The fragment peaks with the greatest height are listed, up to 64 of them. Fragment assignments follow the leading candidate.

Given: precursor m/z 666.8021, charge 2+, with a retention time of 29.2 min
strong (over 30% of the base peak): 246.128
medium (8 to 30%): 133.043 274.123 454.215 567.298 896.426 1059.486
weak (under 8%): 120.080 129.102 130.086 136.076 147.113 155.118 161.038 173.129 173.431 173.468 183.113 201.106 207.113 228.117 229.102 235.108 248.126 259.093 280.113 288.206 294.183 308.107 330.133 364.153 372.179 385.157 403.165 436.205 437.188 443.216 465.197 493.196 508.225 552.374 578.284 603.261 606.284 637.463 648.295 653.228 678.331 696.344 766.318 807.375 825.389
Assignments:
ion	m/z
y1 +K	147.11
y2 +F	294.18
y3 +C[+57.0215]	454.22
y4 +I	567.30
y5 +E	696.34
y6 +E	825.39
y7 +A	896.43
y8 +Y	1059.49
b2 +C[+57.0215]I	274.12
b3 +Y	437.19
b4 +A	508.23
b6 +EE	766.32
y1-H2O	129.10
y1-NH3	130.09
y3-H2O	436.21
y5-H2O	678.33
y6-H2O	807.38
a1	133.04
a2	246.13
internal YA-CO	207.11
internal YA	235.11
internal EE	259.09
internal C[+57.0215]F-CO	280.11
internal C[+57.0215]F	308.11
internal AEE	330.13
internal YAE	364.15
internal EEI	372.18
internal EIC[+57.0215]-H2O	385.16
internal EIC[+57.0215]	403.17
internal AEEI	443.22
internal YAEE	493.20
immonium F	120.08
immonium Y	136.08
Leading candidate: C[+57.0215]IYAEEIC[+57.0215]FK [0.99]
Precursor mass error: +0.5 ppm
Bonds covered: 8 of 9
Protein: ABC transporter, ATP-binding protein (oppF4, D5RBU9)
Taxon: Fusobacterium nucleatum
Stretches of unproven order: C1-I2

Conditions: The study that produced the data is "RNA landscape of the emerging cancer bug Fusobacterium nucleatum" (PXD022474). Source species: Fusobacterium nucleatum subsp. nucleatum ATCC 23726. Sample details: strain: ATCC 23726. Cleavage enzyme: trypsin. The peptide ions were fragmented by HCD; the mass spectrometer was Orbitrap Fusion.